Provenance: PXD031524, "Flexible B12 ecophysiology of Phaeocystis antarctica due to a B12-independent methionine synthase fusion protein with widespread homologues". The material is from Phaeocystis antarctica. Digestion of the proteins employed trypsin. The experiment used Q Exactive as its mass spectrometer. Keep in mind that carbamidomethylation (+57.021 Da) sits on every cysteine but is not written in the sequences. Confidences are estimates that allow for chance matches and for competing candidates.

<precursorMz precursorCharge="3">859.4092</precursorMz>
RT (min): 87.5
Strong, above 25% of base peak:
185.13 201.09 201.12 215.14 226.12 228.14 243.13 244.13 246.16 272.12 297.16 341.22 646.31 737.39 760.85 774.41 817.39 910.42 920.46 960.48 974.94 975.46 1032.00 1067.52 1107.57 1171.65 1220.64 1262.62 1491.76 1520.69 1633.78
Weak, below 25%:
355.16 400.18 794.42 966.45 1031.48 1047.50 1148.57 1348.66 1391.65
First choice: AATAEALEWLEENTSADKGEVDAR (99%)
Error: +0.8 ppm
Matched intensity: 60%
Backbone bonds with an ion: 14 of 23
Species: Phaeocystis antarctica
Peaks accounted for: 185.13 is int AL | 201.09 is int AE | 215.14 is int LE-CO | 226.12 is b3-H2O | 243.13 is int LE | 244.13 is b3 | 246.16 is y2 | 272.12 is int AEA | 297.16 is b4-H2O | 646.31 is y6 | 760.85 is y14^2+ | 774.41 is y7 | 817.39 is y15^2+ | 910.42 is y16^2+ | 960.48 is y9 | 966.45 is y17-NH3^2+ | 974.94 is y17^2+ | 1031.48 is y18^2+ | 1047.50 is y10 | 1148.57 is y11 | 1262.62 is y12 | 1391.65 is y13 | 1520.69 is y14 | 1633.78 is y15